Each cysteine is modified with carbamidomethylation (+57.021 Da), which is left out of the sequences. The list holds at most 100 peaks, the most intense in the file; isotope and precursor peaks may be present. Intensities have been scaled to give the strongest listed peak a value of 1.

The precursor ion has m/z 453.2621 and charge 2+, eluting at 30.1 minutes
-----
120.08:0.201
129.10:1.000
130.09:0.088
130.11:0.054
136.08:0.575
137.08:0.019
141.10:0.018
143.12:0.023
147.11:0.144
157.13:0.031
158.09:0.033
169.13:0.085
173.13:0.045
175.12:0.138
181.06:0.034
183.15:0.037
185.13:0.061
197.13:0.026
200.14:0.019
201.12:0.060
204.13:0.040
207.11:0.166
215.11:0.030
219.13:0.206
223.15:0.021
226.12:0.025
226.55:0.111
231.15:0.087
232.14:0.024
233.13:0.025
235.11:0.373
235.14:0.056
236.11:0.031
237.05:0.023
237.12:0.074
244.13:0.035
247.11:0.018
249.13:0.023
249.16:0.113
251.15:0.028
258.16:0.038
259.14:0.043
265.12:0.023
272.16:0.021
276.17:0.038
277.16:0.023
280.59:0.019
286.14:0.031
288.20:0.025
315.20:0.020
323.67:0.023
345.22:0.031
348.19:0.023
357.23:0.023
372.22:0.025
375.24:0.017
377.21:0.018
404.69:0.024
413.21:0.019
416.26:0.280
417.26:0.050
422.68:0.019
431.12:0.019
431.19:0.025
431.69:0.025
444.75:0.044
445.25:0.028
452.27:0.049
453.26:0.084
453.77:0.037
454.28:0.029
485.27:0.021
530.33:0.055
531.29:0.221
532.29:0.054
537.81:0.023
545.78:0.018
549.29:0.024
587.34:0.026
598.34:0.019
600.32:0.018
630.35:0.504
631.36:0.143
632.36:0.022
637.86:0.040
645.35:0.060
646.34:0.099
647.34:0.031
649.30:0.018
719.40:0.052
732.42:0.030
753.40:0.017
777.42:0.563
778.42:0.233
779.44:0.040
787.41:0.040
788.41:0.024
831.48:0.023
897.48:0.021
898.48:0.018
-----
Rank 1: KFVDALGR
Posterior probability: 0.99
Other contenders: n/a
Modifications: none; Molecular formula: C41H68N12O11; Calculated monoisotopic mass: 904.5131 Da; Error: -3.8 ppm; Share of listed intensity explained: 37%; Bonds covered: 7 of 7; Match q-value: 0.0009; Protein match: Sugar phosphatase of HAD superfamily (Ferpe_0294, H9UA92); Position in protein: 49-56; Protein's organism: Fervidobacterium pennivorans; Neutral mass: 904.510 Da; Residues the ladder does not order: none
Interpreted peaks:
  175.12 y1 +R
  232.14 y2 +G
  345.22 y3 +L
  416.26 y4 +A
  531.29 y5 +D
  630.35 y6 +V
  777.42 y7 +F
  276.17 b2 +KF
  375.24 b3 +V
  158.09 y1-NH3
  215.11 y2-NH3
  258.16 b2-H2O
  259.14 b2-NH3
  357.23 b3-H2O
  237.12 b4-NH3^2
  444.75 p-NH3^2
  286.14 VDA internal
  120.08 imm(F)
  417.26 y4+i
  445.25 p-NH3^2+i
  532.29 y5+i
  631.36 y6+i
  632.36 y6+2i
  778.42 y7+i

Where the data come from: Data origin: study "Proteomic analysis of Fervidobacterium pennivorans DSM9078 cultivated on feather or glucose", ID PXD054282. This one is from Fervidobacterium pennivorans DSM 9078. Recorded for this sample: strain: DSM 9078; genome: CP003260. Peptides were produced with trypsin as the protease. Instrument for these spectra: Orbitrap Exploris 480.